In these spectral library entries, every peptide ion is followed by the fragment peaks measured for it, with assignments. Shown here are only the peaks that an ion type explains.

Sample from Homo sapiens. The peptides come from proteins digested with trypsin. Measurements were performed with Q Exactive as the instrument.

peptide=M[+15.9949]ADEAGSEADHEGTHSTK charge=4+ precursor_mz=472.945
m/z=678.299, I=10000 = y13++ | m/z=759.369, I=9961 = y7
m/z=541.749, I=9471 = y10++ | m/z=630.322, I=7746 = y6
m/z=463.150, I=6644 = b4 | m/z=448.718, I=5316 = y8++
m/z=597.263, I=4434 = y11-H2O++ | m/z=649.786, I=4400 = y12++
m/z=506.230, I=4380 = y9++ | m/z=713.820, I=3452 = y14++
m/z=741.356, I=3442 = y7-H2O | m/z=1011.462, I=3168 = y9
m/z=532.744, I=3104 = y10-H2O++ | m/z=399.154, I=2859 = b4-CH4SO
m/z=335.194, I=2580 = y3 | m/z=217.083, I=2572 = internal SE
m/z=129.103, I=2375 = y1-H2O | m/z=527.211, I=2220 = b6-CH4SO
m/z=334.108, I=1919 = b3 | m/z=248.162, I=1809 = y2
m/z=245.078, I=1589 = internal DE | m/z=669.289, I=1570 = y13-H2O++
m/z=219.081, I=1567 = b2 | m/z=606.270, I=1295 = y11++
m/z=191.086, I=1290 = a2 | m/z=147.113, I=1214 = y1
m/z=270.110, I=1196 = b3-CH4SO | m/z=453.173, I=1088 = internal EADH
m/z=130.086, I=762 = y1-NH3 | m/z=189.088, I=725 = internal ST
m/z=187.072, I=685 = internal AD | m/z=324.133, I=627 = internal ADH
m/z=155.082, I=615 = b2-CH4SO | m/z=253.093, I=514 = internal DH
m/z=230.152, I=441 = y2-H2O
Certainty: 0.99

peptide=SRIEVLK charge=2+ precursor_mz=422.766
m/z=585.337, I=10000 = b5 | m/z=486.268, I=7373 = b4
m/z=698.420, I=6055 = b6 | m/z=670.425, I=5967 = a6
m/z=557.340, I=2417 = a5 | m/z=129.102, I=579 = y1-H2O
m/z=147.113, I=562 = y1 | m/z=458.274, I=551 = a4
m/z=130.086, I=522 = y1-NH3 | m/z=260.197, I=398 = y2
m/z=469.242, I=330 = b4-NH3 | m/z=568.313, I=306 = b5-NH3
m/z=601.394, I=284 = y5 | m/z=227.114, I=227 = b2-NH3
m/z=244.141, I=172 = b2 | m/z=357.224, I=124 = b3
m/z=359.265, I=115 = y3 | m/z=242.186, I=112 = y2-H2O
m/z=340.197, I=111 = b3-NH3 | m/z=243.638, I=111 = b4++
Certainty: 0.99

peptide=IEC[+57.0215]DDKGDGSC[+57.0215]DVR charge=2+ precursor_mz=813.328
m/z=865.348, I=10000 = y8 | m/z=692.277, I=5215 = y12++
m/z=1383.527, I=5059 = y12 | m/z=993.446, I=4709 = y9
m/z=1352.484, I=4116 = b12 | m/z=1223.496, I=3489 = y11
m/z=1108.463, I=3284 = y10 | m/z=756.786, I=2607 = y13++
m/z=693.308, I=2505 = y6 | m/z=274.188, I=2329 = y2
m/z=747.784, I=2074 = y13-H2O++ | m/z=933.357, I=1486 = b8
m/z=808.323, I=1168 = y7 | m/z=391.093, I=864 = internal C[+57.0215]DD
m/z=1366.497, I=797 = y12-NH3 | m/z=804.832, I=607 = p-NH3++
m/z=804.330, I=533 = p-H2O++ | m/z=554.738, I=457 = y10++
m/z=519.189, I=442 = internal C[+57.0215]DDK | m/z=633.223, I=440 = b5
m/z=497.226, I=426 = y9++ | m/z=683.759, I=384 = y12-NH3++
m/z=243.134, I=360 = b2 | m/z=549.243, I=307 = y4
m/z=215.140, I=300 = a2 | m/z=403.165, I=298 = b3
m/z=976.429, I=294 = y9-NH3 | m/z=818.333, I=270 = b7
m/z=683.262, I=257 = y12-H2O++ | m/z=636.279, I=239 = y5
m/z=848.327, I=238 = y8-NH3 | m/z=276.066, I=237 = internal C[+57.0215]D
m/z=175.119, I=192 = y1 | m/z=518.192, I=156 = b4
m/z=520.133, I=136 = internal EC[+57.0215]DD | m/z=612.254, I=124 = y11++
Certainty: 0.99